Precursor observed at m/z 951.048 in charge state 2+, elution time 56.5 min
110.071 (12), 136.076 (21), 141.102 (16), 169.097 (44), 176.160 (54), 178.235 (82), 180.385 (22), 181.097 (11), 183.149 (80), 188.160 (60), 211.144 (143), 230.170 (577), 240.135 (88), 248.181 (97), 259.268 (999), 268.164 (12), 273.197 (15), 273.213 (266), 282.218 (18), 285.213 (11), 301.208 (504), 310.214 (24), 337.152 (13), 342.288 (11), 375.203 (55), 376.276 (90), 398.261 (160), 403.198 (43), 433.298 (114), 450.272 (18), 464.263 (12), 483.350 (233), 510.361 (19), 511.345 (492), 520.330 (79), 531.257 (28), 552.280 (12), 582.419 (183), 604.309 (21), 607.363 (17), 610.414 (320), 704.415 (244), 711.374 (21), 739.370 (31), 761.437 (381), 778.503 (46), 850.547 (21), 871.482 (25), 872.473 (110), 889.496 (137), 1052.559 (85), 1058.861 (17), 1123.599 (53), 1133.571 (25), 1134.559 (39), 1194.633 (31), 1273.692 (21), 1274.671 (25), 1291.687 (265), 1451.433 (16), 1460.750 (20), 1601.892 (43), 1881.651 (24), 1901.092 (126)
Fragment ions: imm Y at 136.076, int PA-CO at 141.102, int PA at 169.097, int PL-CO at 183.149, int PL at 211.144, tag ion at 230.170, int PAA at 240.135, int VPA at 268.164, a1 at 273.213, b1 at 301.208, int PLV at 310.214, y1 at 376.276, b2 at 398.261, int PAAY at 403.198, y2 at 433.298, a3 at 483.350, b3 at 511.345, y3 at 520.330, int PAAYQ at 531.257, a4 at 582.419, y4 at 607.363, b4 at 610.414, y5 at 704.415, y6 at 761.437, b6 at 778.503, y7-H2O at 871.482, y7-NH3 at 872.473, y7 at 889.496, y8 at 1052.559, y9 at 1123.599, y10 at 1194.633, y11-NH3 at 1274.671, y11 at 1291.687, prec at 1901.092
Peptide call: [TMT6plex]-APLVPAAYQGPSSGK[TMT6plex]
Estimated probability: 99%
Mods: a TMT 6/10/11-plex tag on the N-terminus and a TMT 6/10/11-plex tag on K15
Elemental formula: C81[13C]8H143N19[15N]2O24
Backbone bonds with an ion: 14 of 14
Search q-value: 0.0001
Protein: 1-acyl-sn-glycerol-3-phosphate acyltransferase (plsC, O07584)
Organism: Bacillus subtilis
Observed mass: 1900.081 Da
Order not shown by the fragments: none

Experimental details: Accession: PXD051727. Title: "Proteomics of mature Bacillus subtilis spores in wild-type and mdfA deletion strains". Material from Bacillus subtilis PY79 was analysed. Sample details: strain: PY79; material: mature spores; extract: high pH reversed-phase peptide fraction; fraction: 6. Peptides were generated by digestion with trypsin. The instrument used was Orbitrap Fusion.